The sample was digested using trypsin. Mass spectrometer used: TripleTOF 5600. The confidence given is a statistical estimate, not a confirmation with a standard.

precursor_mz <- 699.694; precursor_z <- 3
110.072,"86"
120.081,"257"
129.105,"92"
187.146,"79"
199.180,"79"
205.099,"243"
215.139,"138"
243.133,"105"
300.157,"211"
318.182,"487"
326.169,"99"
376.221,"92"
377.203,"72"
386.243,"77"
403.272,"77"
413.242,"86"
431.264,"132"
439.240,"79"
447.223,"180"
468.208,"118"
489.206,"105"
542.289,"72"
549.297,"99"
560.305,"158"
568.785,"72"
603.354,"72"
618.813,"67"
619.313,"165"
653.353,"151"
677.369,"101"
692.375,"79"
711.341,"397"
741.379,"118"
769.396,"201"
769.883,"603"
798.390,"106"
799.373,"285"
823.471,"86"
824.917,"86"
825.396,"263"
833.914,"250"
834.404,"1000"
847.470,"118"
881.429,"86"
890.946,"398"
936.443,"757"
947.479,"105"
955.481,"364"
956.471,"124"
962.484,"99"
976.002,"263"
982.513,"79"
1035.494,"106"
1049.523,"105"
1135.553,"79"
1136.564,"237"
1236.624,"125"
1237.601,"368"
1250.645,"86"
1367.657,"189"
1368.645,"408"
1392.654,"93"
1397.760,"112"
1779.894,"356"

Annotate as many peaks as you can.
376.221: y3; 798.390: y7; 1135.553: y10; 1236.624: y11; 618.813: y11++; 1367.657: y12; 769.396: y14++; 833.914: y15++; 1779.894: y16; 205.099: b2; 318.182: b3; 431.264: b4; 560.305: b5; 962.484: b9; 976.002: b18++; 824.917: y15-H2O++; 825.396: y15-NH3++; 881.429: y16-H2O++; 542.289: b5-H2O; 403.272: a4; 300.157: int. LEG; 413.242: int. GILE; 489.206: int. HSYT; 110.072: H immonium; 120.081: F immonium

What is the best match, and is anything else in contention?
FGILEGLMTTVHSYTATQK (prob. 0.99)

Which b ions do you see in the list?
b2, b3, b4, b5, b9 and b18.

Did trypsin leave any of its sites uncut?
No, none.